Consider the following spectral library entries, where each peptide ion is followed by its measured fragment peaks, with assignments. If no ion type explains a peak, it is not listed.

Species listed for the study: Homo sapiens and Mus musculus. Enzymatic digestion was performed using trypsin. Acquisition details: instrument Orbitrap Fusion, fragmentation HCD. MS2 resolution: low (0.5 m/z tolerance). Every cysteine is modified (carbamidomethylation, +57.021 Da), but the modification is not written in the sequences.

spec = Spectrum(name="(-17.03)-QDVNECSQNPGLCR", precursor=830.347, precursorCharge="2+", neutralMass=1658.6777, moz=[175.26,298.16,326.21,335.24,412.28,440.25,448.30,505.26,569.33,585.40,602.37,699.51,716.48,729.32,798.43,816.43,844.56,914.51,931.62,944.46,1041.51,1058.50,1059.54,1091.65,1092.76,1220.55], rel_int=[74,85,49,168,72,149,43,97,265,94,999,84,200,89,43,57,100,78,207,47,38,230,70,229,114,39], ann=["y1","a3","b3","y2","a4","b4","y3","y4","b5","y5-NH3","y5","y6-NH3","y6","b6","b7-H2O","b7","y7","y8-NH3","y8","b8","b9-NH3","b9","b9+i","y9","y9+i","y10"])
Assignment confidence: confident, 99%